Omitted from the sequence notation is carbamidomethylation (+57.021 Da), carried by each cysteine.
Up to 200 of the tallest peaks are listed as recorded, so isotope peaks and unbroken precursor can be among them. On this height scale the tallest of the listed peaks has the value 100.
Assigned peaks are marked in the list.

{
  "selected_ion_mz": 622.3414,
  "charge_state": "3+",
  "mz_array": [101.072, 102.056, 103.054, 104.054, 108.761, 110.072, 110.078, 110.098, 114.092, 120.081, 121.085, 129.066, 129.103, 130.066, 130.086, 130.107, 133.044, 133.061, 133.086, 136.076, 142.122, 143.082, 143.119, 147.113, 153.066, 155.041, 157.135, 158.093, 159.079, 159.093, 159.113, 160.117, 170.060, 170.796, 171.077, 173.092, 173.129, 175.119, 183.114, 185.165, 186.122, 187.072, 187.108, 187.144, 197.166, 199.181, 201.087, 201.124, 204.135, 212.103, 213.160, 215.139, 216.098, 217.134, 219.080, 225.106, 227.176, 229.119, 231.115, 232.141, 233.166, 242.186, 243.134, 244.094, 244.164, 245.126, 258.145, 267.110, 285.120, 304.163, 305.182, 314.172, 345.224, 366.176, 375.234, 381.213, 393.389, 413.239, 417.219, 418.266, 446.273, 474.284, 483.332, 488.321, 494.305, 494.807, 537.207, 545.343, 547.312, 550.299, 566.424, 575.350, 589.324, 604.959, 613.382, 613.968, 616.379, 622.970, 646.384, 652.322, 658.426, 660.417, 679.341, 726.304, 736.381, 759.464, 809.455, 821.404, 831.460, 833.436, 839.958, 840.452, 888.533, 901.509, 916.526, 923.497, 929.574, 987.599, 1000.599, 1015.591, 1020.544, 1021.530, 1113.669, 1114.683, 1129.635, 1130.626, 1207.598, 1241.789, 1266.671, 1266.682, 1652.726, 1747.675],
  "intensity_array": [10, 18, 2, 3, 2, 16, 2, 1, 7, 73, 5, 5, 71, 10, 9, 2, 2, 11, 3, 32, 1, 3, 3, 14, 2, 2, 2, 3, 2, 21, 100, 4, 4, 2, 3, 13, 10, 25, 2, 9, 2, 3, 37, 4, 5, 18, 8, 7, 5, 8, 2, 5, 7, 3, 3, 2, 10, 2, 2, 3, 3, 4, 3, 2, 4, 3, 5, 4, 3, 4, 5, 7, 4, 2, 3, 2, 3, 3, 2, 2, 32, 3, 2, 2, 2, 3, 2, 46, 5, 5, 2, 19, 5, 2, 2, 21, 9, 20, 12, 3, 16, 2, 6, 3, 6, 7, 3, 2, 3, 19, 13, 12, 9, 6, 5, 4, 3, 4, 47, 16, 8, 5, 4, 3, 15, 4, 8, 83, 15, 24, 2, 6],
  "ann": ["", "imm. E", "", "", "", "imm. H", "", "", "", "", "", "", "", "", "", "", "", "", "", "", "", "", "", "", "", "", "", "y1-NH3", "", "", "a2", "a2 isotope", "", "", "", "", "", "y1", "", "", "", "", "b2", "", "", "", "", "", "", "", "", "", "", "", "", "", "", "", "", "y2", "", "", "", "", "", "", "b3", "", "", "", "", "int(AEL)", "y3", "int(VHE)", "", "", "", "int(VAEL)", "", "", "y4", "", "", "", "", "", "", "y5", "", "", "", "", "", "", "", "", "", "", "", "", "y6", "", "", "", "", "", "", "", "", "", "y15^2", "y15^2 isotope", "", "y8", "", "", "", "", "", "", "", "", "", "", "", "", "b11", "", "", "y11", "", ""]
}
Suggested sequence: SVAELVHEVNELVTLGR
ID confidence: confident
Could also be: nothing close
Theoretical neutral mass: 1864.0054 Da; Intensity explained: 30%; Bonds covered: 10 of 16; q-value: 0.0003; Protein: Dihydrolipoamide acetyltransferase component of pyruvate dehydrogenase complex (Tb05.45E22.630, Q57Z16); Location: 322-338; Precursor neutral mass: 1864.002 Da

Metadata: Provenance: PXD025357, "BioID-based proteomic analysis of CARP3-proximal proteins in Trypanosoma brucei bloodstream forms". Sampled organism(s): Trypanosoma brucei. The sample: material: cells; time: bloodstream form. The proteins were cleaved with trypsin. MS/MS acquired on Q Exactive. The software merged each recognised isotope cluster into one peak at charge 1.